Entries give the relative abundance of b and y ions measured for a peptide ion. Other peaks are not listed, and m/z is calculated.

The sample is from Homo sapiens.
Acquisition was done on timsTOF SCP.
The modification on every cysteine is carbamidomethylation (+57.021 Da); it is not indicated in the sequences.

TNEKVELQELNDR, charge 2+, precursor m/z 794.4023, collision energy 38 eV
```text
345.140 : 642 b3
404.189 : 999 y3
473.235 : 556 b4
517.273 : 503 y4
572.304 : 549 b5
646.315 : 384 y5
701.346 : 443 b6
774.374 : 556 y6
814.430 : 159 b7
887.458 : 364 y7
942.489 : 318 b8
1016.501 : 232 y8
1115.569 : 423 y9
1184.616 : 582 b10
```

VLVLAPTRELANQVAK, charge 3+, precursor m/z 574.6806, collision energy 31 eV
```text
213.160 : 121 b2
218.150 : 360 y2
312.228 : 216 b3
514.796 : 419 y9^2
559.320 : 272 y5
613.846 : 776 y11^2
630.357 : 111 y6
649.365 : 982 y12^2
705.907 : 436 y13^2
743.441 : 183 y7
755.441 : 999 y14^2
811.983 : 347 y15^2
```

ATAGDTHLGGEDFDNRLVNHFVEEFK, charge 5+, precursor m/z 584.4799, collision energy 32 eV
```text
294.181 : 567 y2
301.151 : 549 b4
399.705 : 240 y6^2
423.224 : 391 y3
468.235 : 321 y7^2
552.266 : 409 y4
651.335 : 999 y5
798.403 : 76 y6
823.918 : 76 y13^2
829.364 : 514 b16^2
935.440 : 310 b18^2
935.462 : 812 y7
954.966 : 602 y15^2
1019.487 : 689 y16^2
1076.508 : 514 y18^2
```

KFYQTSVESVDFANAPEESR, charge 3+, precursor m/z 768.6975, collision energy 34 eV
```text
439.234 : 835 b3
492.245 : 999 b8^2
520.236 : 601 y4
535.761 : 921 b9^2
567.293 : 453 b4
585.295 : 453 b10^2
617.289 : 710 y5
617.789 : 70 y11^2
642.809 : 640 b11^2
668.340 : 476 b5
688.326 : 718 y6
716.343 : 570 b12^2
751.862 : 773 b13^2
755.372 : 180 b6
802.369 : 796 y7
844.402 : 741 b15^2
854.441 : 898 b7
873.406 : 765 y8
983.483 : 531 b8
1020.474 : 328 y9
1070.515 : 86 b9
1135.501 : 70 y10
1321.602 : 476 y12
```

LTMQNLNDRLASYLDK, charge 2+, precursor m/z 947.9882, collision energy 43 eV
```text
375.224 : 979 y3
588.281 : 572 b5
625.319 : 931 y5
696.356 : 892 y6
701.365 : 824 b6
815.408 : 999 b7
965.541 : 601 y8
1080.568 : 456 y9
```

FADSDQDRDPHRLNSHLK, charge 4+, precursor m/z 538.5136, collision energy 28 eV
```text
260.197 : 114 y2
421.172 : 161 b4
551.317 : 999 y9^2
574.236 : 134 b10^2
598.331 : 166 y5
711.415 : 107 y6
```

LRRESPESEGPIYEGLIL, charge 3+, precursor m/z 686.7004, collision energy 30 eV
```text
245.186 : 456 y2
542.773 : 71 b9^2
676.352 : 356 b12^2
707.397 : 197 y6
757.884 : 356 b13^2
822.405 : 165 b14^2
850.916 : 782 b15^2
907.458 : 999 b16^2
964.000 : 310 b17^2
1084.538 : 136 b9
1141.560 : 495 b10
```

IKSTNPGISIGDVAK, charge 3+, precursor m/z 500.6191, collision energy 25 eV
```text
401.737 : 449 y8^2
430.248 : 269 y9^2
449.753 : 640 b9^2
592.320 : 461 b12^2
602.351 : 689 y6
689.383 : 734 y7
698.383 : 999 b7
802.467 : 184 y8
811.467 : 208 b8
898.499 : 188 b9
```

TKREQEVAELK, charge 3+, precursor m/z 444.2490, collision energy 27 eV
```text
260.197 : 305 y2
386.251 : 412 b3
386.701 : 194 b6^2
389.239 : 274 y3
436.235 : 999 b7^2
460.277 : 380 y4
471.754 : 991 b8^2
515.294 : 266 b4
536.275 : 377 b9^2
551.299 : 602 y9^2
559.345 : 380 y5
615.346 : 337 y10^2
643.352 : 202 b5
688.388 : 242 y6
772.395 : 266 b6
871.463 : 285 b7
945.489 : 91 y8
1071.543 : 186 b9
```

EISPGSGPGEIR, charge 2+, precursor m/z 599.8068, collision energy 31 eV
```text
243.134 : 558 b2
288.203 : 764 y2
330.166 : 263 b3
417.246 : 324 y3
427.219 : 577 b4
474.267 : 520 y4
571.272 : 314 b6
571.320 : 886 y5
628.294 : 239 b7
628.341 : 685 y6
715.373 : 746 y7
772.395 : 610 y8
782.368 : 314 b9
869.448 : 999 y9
956.480 : 474 y10
1024.495 : 206 b11
1069.564 : 225 y11
```